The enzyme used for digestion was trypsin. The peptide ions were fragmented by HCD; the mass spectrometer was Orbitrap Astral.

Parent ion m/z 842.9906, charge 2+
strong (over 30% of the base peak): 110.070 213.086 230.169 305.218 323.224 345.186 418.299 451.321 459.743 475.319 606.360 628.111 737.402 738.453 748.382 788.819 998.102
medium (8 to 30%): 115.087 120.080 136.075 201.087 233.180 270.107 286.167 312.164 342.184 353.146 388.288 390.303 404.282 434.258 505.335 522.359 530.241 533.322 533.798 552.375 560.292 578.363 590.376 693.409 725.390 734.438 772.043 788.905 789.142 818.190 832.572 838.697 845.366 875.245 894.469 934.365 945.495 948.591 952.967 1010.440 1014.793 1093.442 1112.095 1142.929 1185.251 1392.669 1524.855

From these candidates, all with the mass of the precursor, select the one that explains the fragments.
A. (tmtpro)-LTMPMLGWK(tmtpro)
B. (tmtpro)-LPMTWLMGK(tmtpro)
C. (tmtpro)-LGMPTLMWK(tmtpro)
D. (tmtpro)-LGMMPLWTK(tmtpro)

Result: D, (tmtpro)-LGMMPLWTK(tmtpro).

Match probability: 0.99
Peak annotations: 451.321 -> y(1); 552.375 -> y(2); 738.453 -> y(3); 948.591 -> y(5); 418.299 -> b(1); 475.319 -> b(2); 606.360 -> b(3); 737.402 -> b(4); 390.303 -> a(1); 578.363 -> a(3); 342.184 -> MPL internal; 305.218 -> whole tag